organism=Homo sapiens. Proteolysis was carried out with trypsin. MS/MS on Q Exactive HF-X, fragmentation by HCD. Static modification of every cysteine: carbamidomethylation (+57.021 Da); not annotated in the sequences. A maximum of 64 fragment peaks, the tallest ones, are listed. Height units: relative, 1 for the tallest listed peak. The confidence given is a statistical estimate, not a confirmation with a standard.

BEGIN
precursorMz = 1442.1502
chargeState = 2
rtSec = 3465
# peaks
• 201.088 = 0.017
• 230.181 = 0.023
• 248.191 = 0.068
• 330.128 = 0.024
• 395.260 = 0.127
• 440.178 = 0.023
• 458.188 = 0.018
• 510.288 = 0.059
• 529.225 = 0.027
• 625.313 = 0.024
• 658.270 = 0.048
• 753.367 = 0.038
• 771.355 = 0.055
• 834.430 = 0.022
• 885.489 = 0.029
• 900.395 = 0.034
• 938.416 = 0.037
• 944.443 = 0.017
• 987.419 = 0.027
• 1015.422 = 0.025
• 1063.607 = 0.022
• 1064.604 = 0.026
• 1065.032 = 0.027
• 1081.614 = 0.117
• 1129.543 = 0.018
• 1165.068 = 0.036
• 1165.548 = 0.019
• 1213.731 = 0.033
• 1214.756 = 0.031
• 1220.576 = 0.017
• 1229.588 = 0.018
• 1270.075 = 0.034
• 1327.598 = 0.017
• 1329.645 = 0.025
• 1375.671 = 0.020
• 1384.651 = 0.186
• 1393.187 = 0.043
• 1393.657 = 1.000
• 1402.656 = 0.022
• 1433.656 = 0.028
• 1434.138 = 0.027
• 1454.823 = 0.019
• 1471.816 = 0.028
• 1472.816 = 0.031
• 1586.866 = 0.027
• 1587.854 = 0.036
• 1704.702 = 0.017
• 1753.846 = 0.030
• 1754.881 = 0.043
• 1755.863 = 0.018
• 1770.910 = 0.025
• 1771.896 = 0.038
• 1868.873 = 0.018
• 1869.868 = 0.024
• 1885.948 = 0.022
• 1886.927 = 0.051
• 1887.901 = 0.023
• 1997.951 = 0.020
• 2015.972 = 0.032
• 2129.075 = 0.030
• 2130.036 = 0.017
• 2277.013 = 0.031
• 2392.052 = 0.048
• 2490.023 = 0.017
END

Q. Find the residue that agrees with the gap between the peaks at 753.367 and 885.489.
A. The gap amounts to 132.122; the matching residue is lysine (K) with a SILAC label at residue mass 132.120.

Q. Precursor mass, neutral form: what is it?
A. 2882.286 Da [(m/z − 1.00728) × 2].

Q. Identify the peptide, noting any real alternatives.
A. GAAEEAELEDS[Phospho]DDEEK[Label:2H(4)]PVK[Label:2H(4)]QDDFPK[Label:2H(4)], probability 99%

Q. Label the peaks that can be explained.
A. 248.191 [y2]; 395.260 [y3]; 510.288 [y4]; 625.313 [y5]; 753.367 [y6]; 885.489 [y7]; 1081.614 [y9]; 1213.731 [y10]; 1471.816 [y12]; 1868.873 [y15]; 458.188 [b5]; 529.225 [b6]; 658.270 [b7]; 771.355 [b8]; 900.395 [b9]; 1015.422 [b10]; 230.181 [y2-H2O]; 1063.607 [y9-H2O]; 1770.910 [y15-H3PO4]; 440.178 [b5-H2O]; 1704.702 [b16-H3PO4]; 330.128 [internal-AEE]; 1064.604 [y9-H2O 13C]; 1472.816 [y12 13C]; 1869.868 [y15 13C]

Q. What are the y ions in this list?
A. y2, y3, y4, y5, y6, y7, y9, y10, y12 and y15.

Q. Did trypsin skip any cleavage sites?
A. No.